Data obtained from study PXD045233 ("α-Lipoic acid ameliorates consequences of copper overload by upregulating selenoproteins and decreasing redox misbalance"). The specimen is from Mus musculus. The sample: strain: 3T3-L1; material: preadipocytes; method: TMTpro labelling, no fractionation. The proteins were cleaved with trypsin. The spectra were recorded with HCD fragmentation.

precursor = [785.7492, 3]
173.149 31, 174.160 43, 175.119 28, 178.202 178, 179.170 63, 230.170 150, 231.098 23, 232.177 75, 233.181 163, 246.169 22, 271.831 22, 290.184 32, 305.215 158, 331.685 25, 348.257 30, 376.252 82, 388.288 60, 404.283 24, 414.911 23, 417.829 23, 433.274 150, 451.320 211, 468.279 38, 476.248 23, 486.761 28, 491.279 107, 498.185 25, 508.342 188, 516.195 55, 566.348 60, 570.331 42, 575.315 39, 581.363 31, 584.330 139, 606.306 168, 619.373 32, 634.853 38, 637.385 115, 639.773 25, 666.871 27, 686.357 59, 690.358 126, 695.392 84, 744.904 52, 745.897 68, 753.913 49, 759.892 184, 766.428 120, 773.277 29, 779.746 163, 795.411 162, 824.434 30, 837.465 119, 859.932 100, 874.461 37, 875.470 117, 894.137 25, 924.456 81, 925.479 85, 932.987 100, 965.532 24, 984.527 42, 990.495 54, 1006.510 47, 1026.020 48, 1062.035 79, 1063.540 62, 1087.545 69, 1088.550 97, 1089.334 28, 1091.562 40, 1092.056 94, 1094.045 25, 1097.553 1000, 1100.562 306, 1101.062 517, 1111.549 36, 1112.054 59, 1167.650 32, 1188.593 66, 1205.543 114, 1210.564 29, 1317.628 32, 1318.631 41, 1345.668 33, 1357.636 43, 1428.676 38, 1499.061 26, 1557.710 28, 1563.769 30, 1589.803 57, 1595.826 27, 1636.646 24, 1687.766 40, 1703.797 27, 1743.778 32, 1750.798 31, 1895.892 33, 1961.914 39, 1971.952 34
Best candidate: [TMTpro]-ADDK[TMTpro]ETCFAEEGK[TMTpro] (confidence 0.99)
Mods: a TMTpro tag on the N-terminus, a TMTpro tag on K4 and a TMTpro tag on K13
Theoretical neutral mass: 2354.2246 Da
Error: +0.5 ppm
Matched intensity: 35%
Cleavages seen: 12 of 12
Protein: Albumin (ALB, P02768)
Organism: Homo sapiens
Precursor neutral mass: 2354.226 Da
Order not fixed by the main ion series: none
Ions assigned:
mz,ion
305.215,tag ion
348.257,a1+
376.252,b1+
451.320,y1+
491.279,b2+
508.342,y2+
584.330,b5++
606.306,b3+
619.373,y3-H2O+
634.853,b6++
637.385,y3+
686.357,b7++
759.892,b8++
766.428,y4+
779.746,parent-H2O+++
795.411,b9++
837.465,y5+
859.932,b10++
875.470,y10++
924.456,b11++
932.987,y11++
984.527,y6+
990.495,y12++
1087.545,y7+
1167.650,b5+
1188.593,y8+
1317.628,y9+
1318.631,y9+ iso1
1589.803,b9+